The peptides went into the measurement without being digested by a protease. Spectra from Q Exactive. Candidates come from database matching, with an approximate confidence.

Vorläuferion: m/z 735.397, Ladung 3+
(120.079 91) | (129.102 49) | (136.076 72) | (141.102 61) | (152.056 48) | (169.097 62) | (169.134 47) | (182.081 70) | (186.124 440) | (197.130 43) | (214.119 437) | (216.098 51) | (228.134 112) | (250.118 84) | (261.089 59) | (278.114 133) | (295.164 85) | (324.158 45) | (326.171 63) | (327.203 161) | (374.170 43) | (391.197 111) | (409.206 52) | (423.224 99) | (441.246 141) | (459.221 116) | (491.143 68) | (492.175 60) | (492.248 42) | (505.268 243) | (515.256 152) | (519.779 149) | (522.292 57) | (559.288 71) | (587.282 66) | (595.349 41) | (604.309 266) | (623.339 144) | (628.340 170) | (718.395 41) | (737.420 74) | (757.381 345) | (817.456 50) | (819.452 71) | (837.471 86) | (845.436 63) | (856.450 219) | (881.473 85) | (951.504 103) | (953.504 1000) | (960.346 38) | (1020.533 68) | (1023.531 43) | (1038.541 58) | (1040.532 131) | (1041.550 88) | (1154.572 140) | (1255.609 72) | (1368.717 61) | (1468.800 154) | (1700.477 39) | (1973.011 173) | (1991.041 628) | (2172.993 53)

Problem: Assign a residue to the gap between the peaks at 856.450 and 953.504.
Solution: The gap is 97.054, which matches proline (P), residue mass 97.053.

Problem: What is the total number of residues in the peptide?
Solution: Its length is 20 residues.

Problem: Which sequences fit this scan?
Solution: NVPPEVTVLTNSPVELREPN (almost certain, 99%)

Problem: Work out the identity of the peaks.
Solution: y4 515.256 | y5 628.340 | y6 757.381 | y7 856.450 | y8 953.504 | y9 1040.532 | y10 1154.572 | y12 1368.717 | y18 1991.041 | b2 214.119 | y18-H2O 1973.011 | b4-NH3 391.197 | a2 186.124 | internal VP-CO 169.134 | internal VP 197.130 | internal TN 216.098 | internal PEV 326.171 | internal VPPE 423.224 | internal PPEVTV 623.339

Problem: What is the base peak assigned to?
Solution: The m/z 953.504 peak is y8, meaning the last 8 residues (PVELREPN), charge 1+.

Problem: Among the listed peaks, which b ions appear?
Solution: b2.

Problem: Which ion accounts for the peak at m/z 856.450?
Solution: For m/z 856.450, the assignment is y7: the last 7 residues (VELREPN), charge 1+.

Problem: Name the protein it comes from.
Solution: HLA class II histocompatibility antigen, DR alpha chain (HLA-DRA, P01903), residues 109 to 128.